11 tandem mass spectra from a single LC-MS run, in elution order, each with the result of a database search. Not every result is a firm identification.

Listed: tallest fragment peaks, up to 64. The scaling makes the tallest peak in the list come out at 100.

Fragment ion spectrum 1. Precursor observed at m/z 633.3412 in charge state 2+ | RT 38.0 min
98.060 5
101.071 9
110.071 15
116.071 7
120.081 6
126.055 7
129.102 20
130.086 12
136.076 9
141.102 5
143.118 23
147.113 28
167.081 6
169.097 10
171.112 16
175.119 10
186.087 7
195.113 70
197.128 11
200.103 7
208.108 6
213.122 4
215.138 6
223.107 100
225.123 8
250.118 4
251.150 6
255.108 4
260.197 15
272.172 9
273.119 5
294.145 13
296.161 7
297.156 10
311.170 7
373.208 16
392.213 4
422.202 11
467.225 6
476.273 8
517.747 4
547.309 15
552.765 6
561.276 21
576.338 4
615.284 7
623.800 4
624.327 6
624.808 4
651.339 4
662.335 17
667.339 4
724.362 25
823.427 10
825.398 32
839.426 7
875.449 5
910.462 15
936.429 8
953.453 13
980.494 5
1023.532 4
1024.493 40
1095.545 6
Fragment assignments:
mz,ion
147.11,y1
129.10,y1-H2O
373.21,y3
110.07,immonium H
130.09,y1-NH3
225.12,b2-H2O
296.16,b3-H2O
116.07,a1
839.43,y7
215.14,a2
624.33,p-H2O²⁺
875.45,b8-H2O
1023.53,y9
Assignment: (ac)-TVAIHTLDPEK
Posterior probability: 0.40
Runners-up: anything else - 0.60

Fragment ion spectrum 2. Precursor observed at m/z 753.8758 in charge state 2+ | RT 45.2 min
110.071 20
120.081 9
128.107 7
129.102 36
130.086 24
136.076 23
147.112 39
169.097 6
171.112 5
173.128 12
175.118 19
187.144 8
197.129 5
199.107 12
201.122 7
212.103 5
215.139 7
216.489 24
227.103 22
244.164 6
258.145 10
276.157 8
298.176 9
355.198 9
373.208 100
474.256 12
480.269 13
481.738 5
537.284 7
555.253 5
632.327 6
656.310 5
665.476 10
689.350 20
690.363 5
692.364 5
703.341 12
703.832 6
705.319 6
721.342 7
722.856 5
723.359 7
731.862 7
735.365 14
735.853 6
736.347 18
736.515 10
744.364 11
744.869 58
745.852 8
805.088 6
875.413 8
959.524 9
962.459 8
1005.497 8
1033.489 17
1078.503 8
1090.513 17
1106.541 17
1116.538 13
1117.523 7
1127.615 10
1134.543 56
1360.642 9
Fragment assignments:
mz,ion
373.21,y3
744.87,p-H2O²⁺
1134.54,b10
147.11,y1
129.10,y1-H2O
130.09,y1-NH3
136.08,immonium Y
227.10,internal PE
1033.49,b9
1116.54,b10-H2O
474.26,y4
199.11,internal TP
258.15,y2-H2O
355.20,y3-H2O
1360.64,b12
875.41,b7
962.46,b8
1005.50,a9
276.16,y2
1117.52,b10-NH3
537.28,y10²⁺
128.11,a1
705.32,b5
632.33,y6
171.11,internal VA
481.74,b8²⁺
Assignment: (ac)-LYDRDVASATPEK
Posterior probability: 0.80
Runners-up: anything else - 0.20

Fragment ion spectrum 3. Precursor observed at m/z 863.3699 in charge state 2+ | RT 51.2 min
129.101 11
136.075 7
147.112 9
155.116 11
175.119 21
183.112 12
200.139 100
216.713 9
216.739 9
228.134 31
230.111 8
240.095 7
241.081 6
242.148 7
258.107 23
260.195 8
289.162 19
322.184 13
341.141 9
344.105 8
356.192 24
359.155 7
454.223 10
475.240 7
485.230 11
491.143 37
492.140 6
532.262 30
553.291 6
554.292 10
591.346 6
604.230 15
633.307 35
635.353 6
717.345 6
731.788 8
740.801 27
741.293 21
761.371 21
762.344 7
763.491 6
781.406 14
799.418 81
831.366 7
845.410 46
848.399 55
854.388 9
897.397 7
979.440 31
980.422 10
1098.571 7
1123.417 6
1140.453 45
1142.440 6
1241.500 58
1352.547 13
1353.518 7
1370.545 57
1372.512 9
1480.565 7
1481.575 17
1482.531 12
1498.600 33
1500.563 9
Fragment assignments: nothing assigned
Assignment: not identified

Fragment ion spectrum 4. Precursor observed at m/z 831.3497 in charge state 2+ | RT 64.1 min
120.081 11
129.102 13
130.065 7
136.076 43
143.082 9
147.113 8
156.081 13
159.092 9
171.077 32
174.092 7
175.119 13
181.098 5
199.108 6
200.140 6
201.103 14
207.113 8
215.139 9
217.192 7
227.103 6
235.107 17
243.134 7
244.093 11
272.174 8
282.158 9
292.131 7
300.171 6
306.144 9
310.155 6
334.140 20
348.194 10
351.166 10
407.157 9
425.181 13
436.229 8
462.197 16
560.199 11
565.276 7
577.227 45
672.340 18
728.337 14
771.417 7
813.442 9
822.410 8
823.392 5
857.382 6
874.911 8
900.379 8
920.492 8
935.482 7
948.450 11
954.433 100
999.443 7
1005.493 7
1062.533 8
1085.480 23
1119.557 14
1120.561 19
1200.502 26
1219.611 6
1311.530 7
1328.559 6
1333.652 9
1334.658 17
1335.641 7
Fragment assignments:
mz,ion
954.43,y7
577.23,b5
136.08,immonium Y
171.08,b2
1200.50,y9
1085.48,y8
334.14,b3
462.20,b4
728.34,y5
175.12,y1
120.08,immonium F
560.20,b5-NH3
244.09,internal QD
143.08,a2
407.16,internal YQD
306.14,a3
436.23,y3
292.13,internal YQ
565.28,y4
1311.53,y10-NH3
1328.56,y10
199.11,internal PE-CO
857.38,y6
227.10,internal PE
Assignment: (+26)-SGYQDMPEYENFR
Posterior probability: 0.85
Runners-up: anything else - 0.15
Modified residues: an acetaldehyde adduct on the N-terminus | Share of listed intensity explained: 54% | Protein's organism: Mus musculus | Order not shown by the fragments: S1-G2, N11-F12

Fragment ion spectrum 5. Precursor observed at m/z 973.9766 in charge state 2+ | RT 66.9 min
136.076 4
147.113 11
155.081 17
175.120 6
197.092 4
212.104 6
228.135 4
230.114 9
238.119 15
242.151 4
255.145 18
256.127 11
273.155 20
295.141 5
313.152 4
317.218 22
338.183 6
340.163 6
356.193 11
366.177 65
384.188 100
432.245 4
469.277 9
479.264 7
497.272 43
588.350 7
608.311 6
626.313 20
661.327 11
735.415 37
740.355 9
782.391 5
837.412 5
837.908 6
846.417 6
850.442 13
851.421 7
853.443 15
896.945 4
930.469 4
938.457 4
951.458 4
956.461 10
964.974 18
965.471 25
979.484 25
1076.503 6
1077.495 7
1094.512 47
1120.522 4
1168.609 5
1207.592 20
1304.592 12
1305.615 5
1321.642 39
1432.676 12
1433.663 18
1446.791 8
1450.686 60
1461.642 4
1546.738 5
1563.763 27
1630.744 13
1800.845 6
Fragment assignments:
mz,ion
384.19,b4
366.18,b4-H2O
1450.69,y12
1094.51,y9
497.27,b5
1321.64,y11
735.42,y6
1563.76,y13
965.47,p-NH3²⁺
979.48,y8
317.22,y3
1207.59,y10
626.31,b6
964.97,p-H2O²⁺
1433.66,y12-NH3
155.08,b2
853.44,b8
238.12,b3-H2O
850.44,y7
1630.74,b14
1432.68,y12-H2O
661.33,y11²⁺
356.19,a4
147.11,y1
256.13,b3
469.28,a5
230.11,internal TQ
740.36,b7
588.35,y5
1077.50,y9-NH3
479.26,b5-H2O
608.31,b6-H2O
837.91,y14-NH3²⁺
1076.50,y9-H2O
1800.85,b16
212.10,internal TQ-H2O
846.42,y14²⁺
1546.74,y13-NH3
782.39,y13²⁺
837.41,y14-H2O²⁺
228.14,a3
896.95,y15²⁺
432.25,y4
242.15,internal QI
Assignment: (+26)-AGTQIENIDEDFRDGLK
Posterior probability: 0.75
Runners-up: anything else - 0.25

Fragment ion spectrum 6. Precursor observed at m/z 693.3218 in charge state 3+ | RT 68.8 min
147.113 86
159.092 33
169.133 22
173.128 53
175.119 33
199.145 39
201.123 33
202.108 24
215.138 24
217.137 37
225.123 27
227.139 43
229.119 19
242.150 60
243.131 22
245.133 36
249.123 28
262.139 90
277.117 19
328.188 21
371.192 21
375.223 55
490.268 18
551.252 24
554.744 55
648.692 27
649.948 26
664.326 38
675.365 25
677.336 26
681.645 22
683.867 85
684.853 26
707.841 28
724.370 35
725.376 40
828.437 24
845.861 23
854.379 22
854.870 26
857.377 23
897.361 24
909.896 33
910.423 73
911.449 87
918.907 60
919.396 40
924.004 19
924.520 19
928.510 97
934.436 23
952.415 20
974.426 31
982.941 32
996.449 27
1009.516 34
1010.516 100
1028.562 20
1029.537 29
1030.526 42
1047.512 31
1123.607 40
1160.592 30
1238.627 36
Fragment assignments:
mz,ion
147.11,y1
918.91,y15²⁺
242.15,b2
909.90,y15-H2O²⁺
982.94,y16²⁺
974.43,y16-NH3²⁺
225.12,b2-NH3
854.38,y14²⁺
371.19,b3
Assignment: IQEITEQLDITTSEYEK with a calcium ion in place of two protons (+37.947 Da) (unlocalised)
Posterior probability: 0.40
Runners-up: anything else - 0.60

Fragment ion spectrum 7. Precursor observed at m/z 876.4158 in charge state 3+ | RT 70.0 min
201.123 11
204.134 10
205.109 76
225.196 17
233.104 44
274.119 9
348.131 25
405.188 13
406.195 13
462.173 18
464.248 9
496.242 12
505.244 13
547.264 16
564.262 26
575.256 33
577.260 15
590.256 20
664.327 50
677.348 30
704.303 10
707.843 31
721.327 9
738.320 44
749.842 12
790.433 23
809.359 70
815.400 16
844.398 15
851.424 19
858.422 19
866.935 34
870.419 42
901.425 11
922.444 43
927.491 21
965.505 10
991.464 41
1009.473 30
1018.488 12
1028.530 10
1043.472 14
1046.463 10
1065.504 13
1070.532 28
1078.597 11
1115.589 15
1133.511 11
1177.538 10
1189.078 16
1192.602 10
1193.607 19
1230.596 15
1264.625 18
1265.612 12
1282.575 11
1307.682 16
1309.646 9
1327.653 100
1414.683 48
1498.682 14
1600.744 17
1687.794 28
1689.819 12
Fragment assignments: nothing assigned
Assignment: none found

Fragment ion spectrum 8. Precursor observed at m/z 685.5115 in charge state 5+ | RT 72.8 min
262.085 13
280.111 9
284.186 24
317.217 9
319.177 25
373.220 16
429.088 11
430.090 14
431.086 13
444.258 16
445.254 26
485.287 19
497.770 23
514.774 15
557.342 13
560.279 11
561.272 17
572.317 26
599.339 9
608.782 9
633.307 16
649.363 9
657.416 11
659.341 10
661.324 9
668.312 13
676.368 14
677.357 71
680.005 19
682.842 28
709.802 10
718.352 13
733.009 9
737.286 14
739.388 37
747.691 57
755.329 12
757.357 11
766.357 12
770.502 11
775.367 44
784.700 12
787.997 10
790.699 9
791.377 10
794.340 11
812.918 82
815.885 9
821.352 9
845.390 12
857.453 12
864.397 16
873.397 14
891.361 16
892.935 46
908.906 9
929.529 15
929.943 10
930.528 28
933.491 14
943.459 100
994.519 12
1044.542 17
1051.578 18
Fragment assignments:
mz,ion
747.69,y23³⁺
775.37,y8
445.25,y4
1044.54,y11
891.36,b8
864.40,y18-H2O²⁺
737.29,b6
873.40,y18²⁺
718.35,y7
755.33,y16²⁺
560.28,y5
757.36,y8-H2O
280.11,a2
790.70,y24³⁺
661.32,y6
908.91,y19²⁺
Assignment: C(cam)FSIDNPGYEPEVVAVHPGGDTVAVGGTDGNVR plus a potassium ion in place of a proton (+37.956 Da), site not determined
Posterior probability: 0.40
Runners-up: anything else - 0.60

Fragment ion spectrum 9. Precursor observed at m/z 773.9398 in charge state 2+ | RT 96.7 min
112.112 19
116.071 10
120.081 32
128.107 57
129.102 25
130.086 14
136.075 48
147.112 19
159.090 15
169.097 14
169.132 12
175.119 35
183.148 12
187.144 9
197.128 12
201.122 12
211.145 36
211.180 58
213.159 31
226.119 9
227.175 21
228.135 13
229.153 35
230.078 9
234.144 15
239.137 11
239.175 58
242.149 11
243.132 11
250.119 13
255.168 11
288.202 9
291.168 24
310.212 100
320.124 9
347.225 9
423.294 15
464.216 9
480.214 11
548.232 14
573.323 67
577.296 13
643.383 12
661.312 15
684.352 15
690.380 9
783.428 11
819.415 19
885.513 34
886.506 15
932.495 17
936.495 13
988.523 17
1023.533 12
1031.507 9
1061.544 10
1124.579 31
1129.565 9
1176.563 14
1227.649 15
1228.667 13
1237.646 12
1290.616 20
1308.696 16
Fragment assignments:
mz,ion
310.21,b3
573.32,y5
211.18,a2
239.18,b2
136.08,immonium Y
1124.58,y10
129.10,y1-H2O
147.11,y1
1308.70,y12
423.29,b4
130.09,y1-NH3
936.50,y8
1237.65,y11
1023.53,y9
347.23,y3
Assignment: (+26)-VLAITSYSIPESIK
Posterior probability: 0.85
Runners-up: anything else - 0.15
Modified residues: an acetaldehyde adduct on the N-terminus | Share of listed intensity explained: 38% | Protein's organism: Mus musculus | Order not shown by the fragments: V1-L2, Y7-I9, P10-E11, S12-I13

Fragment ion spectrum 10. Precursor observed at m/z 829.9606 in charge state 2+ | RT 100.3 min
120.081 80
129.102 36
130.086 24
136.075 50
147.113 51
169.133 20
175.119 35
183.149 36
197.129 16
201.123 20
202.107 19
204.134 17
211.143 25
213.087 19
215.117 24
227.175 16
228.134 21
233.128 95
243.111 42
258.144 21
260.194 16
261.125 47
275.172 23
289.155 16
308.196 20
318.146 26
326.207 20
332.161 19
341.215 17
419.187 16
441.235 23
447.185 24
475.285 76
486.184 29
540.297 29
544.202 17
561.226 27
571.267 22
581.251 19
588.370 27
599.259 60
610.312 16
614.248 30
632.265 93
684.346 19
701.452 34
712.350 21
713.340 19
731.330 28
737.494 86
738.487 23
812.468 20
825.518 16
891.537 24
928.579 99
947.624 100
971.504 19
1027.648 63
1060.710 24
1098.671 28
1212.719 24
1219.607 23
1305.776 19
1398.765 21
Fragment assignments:
mz,ion
928.58,y8
233.13,a2
632.27,b6
120.08,immonium F
475.29,y4
1027.65,y9
147.11,y1
261.13,b2
243.11,b2-H2O
129.10,y1-H2O
701.45,y6
614.25,b6-H2O
731.33,b7
1098.67,y10
561.23,b5
588.37,y5
318.15,b3
130.09,y1-NH3
447.19,b4
1212.72,y11
275.17,y2
258.14,y2-NH3
228.13,internal VQ
201.12,internal IS
341.22,internal VQL
544.20,b5-NH3
227.18,internal LI
419.19,a4
Assignment: (ac)-AFGENAVVQLISLQK
Posterior probability: 0.85
Runners-up: anything else - 0.15
Modified residues: acetylation on the N-terminus | Share of listed intensity explained: 53% | Protein's organism: Mus musculus | Order not shown by the fragments: A1-F2, V8-Q9, S12-L13

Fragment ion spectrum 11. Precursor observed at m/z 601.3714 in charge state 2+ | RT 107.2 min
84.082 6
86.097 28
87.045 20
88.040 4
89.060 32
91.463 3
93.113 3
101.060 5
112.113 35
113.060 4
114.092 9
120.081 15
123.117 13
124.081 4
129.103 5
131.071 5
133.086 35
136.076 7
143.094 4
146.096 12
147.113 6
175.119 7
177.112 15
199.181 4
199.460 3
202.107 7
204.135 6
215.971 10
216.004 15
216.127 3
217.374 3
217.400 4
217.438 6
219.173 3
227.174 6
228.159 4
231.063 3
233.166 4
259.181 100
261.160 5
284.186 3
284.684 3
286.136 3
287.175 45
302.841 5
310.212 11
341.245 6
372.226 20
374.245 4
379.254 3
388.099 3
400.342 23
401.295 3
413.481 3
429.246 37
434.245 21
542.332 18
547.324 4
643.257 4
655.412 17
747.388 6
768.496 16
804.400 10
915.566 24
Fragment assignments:
mz,ion
259.18,a2
287.18,b2
429.25,y5
86.10,immonium L/I
915.57,y9
434.25,b3
372.23,y4
542.33,y6
655.41,y7
768.50,y8
120.08,immonium F
146.10,a1
227.17,internal LL
84.08,immonium K-NH3
147.11,y1
204.14,y2
129.10,y1-H2O
261.16,internal LF
374.25,internal LFL
547.32,b4
199.18,internal LL-CO
233.17,internal LF-CO
Assignment: (+26)-FLFLLLGPAGK
Posterior probability: 0.80
Runners-up: anything else - 0.20

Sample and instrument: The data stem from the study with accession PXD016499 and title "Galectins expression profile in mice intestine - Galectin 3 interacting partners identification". The sample analysed here came from Mus musculus. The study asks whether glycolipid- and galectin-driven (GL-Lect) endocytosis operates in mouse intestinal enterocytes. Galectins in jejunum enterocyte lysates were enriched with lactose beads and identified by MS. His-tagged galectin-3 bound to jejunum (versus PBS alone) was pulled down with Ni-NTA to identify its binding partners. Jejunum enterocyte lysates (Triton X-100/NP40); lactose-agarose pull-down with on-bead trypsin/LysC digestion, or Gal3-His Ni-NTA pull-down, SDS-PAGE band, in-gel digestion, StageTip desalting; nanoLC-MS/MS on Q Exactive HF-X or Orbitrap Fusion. Conditions of this sample: strain: C57BL/6; material: jejunum enterocytes. The proteins were cleaved with trypsin. For these spectra the fragmentation method was HCD.